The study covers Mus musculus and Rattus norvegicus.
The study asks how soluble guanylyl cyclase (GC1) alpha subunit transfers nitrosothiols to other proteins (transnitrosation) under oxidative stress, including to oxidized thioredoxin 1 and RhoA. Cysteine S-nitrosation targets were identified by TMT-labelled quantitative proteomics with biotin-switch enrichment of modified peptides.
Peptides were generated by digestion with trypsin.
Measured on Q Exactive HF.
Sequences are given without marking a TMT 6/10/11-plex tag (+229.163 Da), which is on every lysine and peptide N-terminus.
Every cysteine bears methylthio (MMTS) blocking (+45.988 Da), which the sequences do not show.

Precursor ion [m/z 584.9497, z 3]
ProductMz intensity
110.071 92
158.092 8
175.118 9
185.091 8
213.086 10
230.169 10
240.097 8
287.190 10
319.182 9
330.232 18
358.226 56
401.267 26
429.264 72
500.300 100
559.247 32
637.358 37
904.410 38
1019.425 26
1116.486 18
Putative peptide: GAAAHPDSEEQQQR (confidence 0.99)
Monoisotopic mass: 1751.8390 Da | Precursor mass error: -6.7 ppm | Backbone bonds with an ion: 8 of 13 | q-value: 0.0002 | Observed mass: 1751.827 Da
Annotated peaks:
110.07  imm. H
158.09  y1-17
175.12  y1
185.09  int PD-28
213.09  int PD
230.17  cleaved tag
287.19  b1
319.18  b5^2+
330.23  a2
358.23  b2
401.27  a3
429.26  b3
500.30  b4
637.36  b5
904.41  y7
1019.43  y8
1116.49  y9